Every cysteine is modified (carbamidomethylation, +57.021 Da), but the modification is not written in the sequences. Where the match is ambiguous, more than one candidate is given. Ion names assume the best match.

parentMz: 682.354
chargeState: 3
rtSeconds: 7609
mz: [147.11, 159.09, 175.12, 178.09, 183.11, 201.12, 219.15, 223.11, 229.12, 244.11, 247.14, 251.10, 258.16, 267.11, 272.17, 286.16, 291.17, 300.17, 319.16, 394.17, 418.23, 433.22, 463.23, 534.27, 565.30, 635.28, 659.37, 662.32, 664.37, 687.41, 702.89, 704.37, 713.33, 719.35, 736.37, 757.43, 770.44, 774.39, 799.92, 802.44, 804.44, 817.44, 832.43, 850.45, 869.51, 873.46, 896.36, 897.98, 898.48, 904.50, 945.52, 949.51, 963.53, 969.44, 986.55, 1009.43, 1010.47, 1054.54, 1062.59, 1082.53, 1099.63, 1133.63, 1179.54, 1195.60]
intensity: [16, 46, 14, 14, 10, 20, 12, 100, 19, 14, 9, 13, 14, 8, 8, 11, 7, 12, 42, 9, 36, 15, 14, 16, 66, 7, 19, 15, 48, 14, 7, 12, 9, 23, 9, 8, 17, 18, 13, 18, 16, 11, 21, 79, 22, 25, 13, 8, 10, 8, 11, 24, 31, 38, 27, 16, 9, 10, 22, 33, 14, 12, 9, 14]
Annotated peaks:
mz,ion
147.11,y1
319.16,y3
418.23,y4
565.30,y5
664.37,y6
850.45,y7
963.53,y8
799.92,y14²⁺
897.98,y16²⁺
251.10,b2
713.33,b6
969.44,b9
1082.53,b10
1195.60,b11
832.43,y7-H2O
945.52,y8-H2O
223.11,a2
1054.54,a10
219.15,internal VF-CO
247.14,internal VF
258.16,internal WV-CO
267.11,internal HE
272.17,internal IW-CO
286.16,internal WV
300.17,internal IW
433.22,internal WVF
463.23,internal PVHE
534.27,internal PVHEA
159.09,imm W
898.48,y16²⁺ isotope
First choice: SYPVHEAQGLIWVFVGDK
Match probability: 99%
Lower-ranked matches: none in contention
Elemental formula: C97H141N23O26
Monoisotopic mass: 2044.0418 Da
Bonds covered: 11 of 17
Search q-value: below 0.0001
Precursor neutral mass: 2044.040 Da
Residues whose order the peaks leave open: S1-Y2, P3-V4, H5-E6, A7-G9, G16-D17

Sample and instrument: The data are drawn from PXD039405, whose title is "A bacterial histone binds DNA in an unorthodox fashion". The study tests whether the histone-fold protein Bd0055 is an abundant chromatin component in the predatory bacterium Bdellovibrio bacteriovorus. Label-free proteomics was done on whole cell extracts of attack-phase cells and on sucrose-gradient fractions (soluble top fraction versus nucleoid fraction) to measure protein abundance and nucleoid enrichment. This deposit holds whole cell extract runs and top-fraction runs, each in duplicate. The enzyme used for digestion was trypsin. Acquired with HCD fragmentation.